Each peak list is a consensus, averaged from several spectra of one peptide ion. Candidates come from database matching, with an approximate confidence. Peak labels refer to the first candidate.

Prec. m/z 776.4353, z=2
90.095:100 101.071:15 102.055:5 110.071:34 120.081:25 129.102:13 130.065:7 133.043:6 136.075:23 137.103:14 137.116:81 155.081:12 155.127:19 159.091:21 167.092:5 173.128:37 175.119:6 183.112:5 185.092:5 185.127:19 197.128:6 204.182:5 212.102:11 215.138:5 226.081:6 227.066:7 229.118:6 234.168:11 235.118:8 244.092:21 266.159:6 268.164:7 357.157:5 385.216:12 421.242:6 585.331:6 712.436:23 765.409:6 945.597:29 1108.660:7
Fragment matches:
y1-H2O	137.12
y1	155.13
y3	385.22
y5	585.33
y2-H2O	266.16
immonium E	102.06
Possible identities:
* K(+8)IDAIMSSLSITEK(+8) - 60%
* something unlisted - 40%

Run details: The sample was taken from Escherichia coli. Fragmentation mode: HCD.